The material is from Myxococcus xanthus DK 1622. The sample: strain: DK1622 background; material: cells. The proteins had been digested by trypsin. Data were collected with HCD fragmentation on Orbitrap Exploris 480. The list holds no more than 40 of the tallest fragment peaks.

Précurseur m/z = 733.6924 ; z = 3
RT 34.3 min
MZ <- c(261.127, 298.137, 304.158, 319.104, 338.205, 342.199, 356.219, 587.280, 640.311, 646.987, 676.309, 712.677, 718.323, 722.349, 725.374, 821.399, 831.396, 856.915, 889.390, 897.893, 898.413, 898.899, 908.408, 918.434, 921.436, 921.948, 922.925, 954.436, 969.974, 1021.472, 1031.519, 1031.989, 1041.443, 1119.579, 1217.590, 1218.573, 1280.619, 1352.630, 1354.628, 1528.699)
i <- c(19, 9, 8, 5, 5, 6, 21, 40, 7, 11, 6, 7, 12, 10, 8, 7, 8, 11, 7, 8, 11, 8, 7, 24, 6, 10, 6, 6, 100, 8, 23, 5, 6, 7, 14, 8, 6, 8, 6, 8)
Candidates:
#1 M(ox)LPEALSSHWLSLMPGEER (prob. 0.99)
Theoretical neutral mass: 2198.0500 Da
Share of listed intensity explained: 60%
Cleavages seen: 13 of 18
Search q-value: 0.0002
Organism: Myxococcus xanthus
Peptide ends: one end was not made by the enzyme
Peaks accounted for: 304.16: y2 +ER, 587.28: y5 +PGE, 718.32: y6 +M, 831.40: y7 +L, 918.43: y8 +S, 1031.52: y9 +L, 1217.59: y10 +W, 1354.63: y11 +H, 1528.70: y13 +SS, 821.40: y14++ +L, 856.92: y15++ +A, 921.44: y16++ +E, 969.97: y17++ +P, 261.13: b2 +M(ox)L, 298.14: internal-PEA